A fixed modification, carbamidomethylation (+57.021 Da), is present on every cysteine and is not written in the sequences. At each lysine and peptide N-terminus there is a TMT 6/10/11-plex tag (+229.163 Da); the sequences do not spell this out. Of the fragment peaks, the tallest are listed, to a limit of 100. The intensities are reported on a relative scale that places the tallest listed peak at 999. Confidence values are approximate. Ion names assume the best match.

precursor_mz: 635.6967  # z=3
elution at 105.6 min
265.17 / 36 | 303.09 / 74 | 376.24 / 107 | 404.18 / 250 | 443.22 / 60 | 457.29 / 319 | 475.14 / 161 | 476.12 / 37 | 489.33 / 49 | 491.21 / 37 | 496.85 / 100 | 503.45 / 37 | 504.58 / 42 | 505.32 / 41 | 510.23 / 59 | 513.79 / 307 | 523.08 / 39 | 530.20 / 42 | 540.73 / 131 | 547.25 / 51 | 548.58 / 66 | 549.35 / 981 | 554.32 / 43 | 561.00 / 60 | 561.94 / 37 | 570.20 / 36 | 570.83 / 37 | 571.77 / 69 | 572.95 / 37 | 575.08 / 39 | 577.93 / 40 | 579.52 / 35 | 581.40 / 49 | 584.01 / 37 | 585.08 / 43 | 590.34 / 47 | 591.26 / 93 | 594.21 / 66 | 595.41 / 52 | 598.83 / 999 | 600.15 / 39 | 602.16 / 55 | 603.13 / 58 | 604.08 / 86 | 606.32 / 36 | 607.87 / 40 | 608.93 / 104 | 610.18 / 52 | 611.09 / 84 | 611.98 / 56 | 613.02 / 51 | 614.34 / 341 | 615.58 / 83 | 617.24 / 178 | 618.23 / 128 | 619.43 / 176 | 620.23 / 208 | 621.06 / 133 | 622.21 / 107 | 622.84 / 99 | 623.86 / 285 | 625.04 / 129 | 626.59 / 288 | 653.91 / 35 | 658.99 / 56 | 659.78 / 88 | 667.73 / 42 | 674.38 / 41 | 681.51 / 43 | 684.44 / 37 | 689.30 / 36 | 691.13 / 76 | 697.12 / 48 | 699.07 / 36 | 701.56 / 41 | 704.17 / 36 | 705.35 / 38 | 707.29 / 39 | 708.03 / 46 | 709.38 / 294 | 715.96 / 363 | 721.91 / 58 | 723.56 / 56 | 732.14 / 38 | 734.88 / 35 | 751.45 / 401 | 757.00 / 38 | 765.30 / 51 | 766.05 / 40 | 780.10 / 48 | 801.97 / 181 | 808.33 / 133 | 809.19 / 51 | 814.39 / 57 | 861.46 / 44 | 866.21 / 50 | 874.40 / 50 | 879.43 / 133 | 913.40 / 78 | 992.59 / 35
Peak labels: 303.09 -> y(2)+ +QR | 404.18 -> y(3)+ +T | 475.14 -> y(4)+ +A | 709.38 -> y(6)+ +AY | 808.33 -> y(7)+ +V | 879.43 -> y(8)+ +A | 992.59 -> y(9)+ +L | 496.85 -> y(9)++ | 443.22 -> b(2)+ +NV | 530.20 -> b(3)+ +S | 814.39 -> b(6)+ +LGN | 913.40 -> b(7)+ +V | 513.79 -> b(8)++ +L | 549.35 -> b(9)++ +A | 598.83 -> b(10)++ +V | 715.96 -> b(12)++ +AY | 751.45 -> b(13)++ +A | 801.97 -> b(14)++ +T | 620.23 -> y(5)-H2O+ | 622.84 -> y(12)-H2O++ | 457.29 -> b(7)++ or y(4)-H2O+ | 476.12 -> y(4)+ 13C | 809.19 -> y(7)+ 13C
Peptide: NVSLGNVLAVAYATQR, 99%
Modifications: only the fixed ones | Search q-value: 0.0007 | Protein: Dipeptidyl peptidase 3 (DPP3, Q9NY33) | Protein positions: 406-421 | Precursor neutral mass: 1904.068 Da | Stretches of unproven order: N1-V2, L4-N6, A11-Y12, Q15-R16

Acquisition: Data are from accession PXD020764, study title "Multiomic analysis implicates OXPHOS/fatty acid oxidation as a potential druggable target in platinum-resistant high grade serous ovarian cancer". Taxon: Homo sapiens. Sample conditions: material: cells; health: high grade serous ovarian cancer; extract: acetyl-lysine peptide enrichment (acetylome); multiplexed conditions: cell line pairs (platinum-sensitive and resistant), carboplatin 8 h, 24 h or vehicle, plus bridge channel. The proteins were cleaved with trypsin. Spectra from Orbitrap Fusion, fragmentation method CID. The fragment scans are low resolution (about ±0.5 m/z).